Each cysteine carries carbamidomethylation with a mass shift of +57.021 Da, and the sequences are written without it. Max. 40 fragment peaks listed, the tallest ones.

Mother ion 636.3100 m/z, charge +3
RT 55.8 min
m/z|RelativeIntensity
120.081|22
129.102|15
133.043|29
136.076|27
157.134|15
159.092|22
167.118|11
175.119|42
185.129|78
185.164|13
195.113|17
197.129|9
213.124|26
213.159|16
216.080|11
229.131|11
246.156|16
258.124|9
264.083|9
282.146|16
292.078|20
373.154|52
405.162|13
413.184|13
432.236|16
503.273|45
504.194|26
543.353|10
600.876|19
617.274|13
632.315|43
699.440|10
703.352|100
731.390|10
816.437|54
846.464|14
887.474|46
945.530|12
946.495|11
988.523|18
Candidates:
* [Acetyl]-AVCMLSNTTAIAEAWAR [confident]
Theoretical neutral mass: 1905.9077 Da
Precursor error: +0.2 ppm
Explained intensity: 73%
Bond coverage: 13 of 16
Measured neutral mass: 1905.908 Da
Residues whose order the peaks leave open: A1-V2, S6-T8
Peaks accounted for: 703.352 y_6, 185.129 a_2, 816.437 y_7, 373.154 b_3, 887.474 y_8, 503.273 y_4, 632.315 y_5, 175.119 y_1, 133.043 C(cam) immonium, 213.124 b_2, 504.194 b_4, 159.092 W immonium, 292.078 int CM, 988.523 y_9, 195.113 b_2-H2O, 246.156 y_2, 432.236 y_3, 405.162 int CML, 617.274 b_5, 229.131 y_2-NH3, 258.124 int AW, 264.083 int CM-CO

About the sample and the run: Organism of origin: Homo sapiens. The sample: material: ejaculated spermatozoa. Proteolysis: trypsin. MS/MS fragmentation: HCD.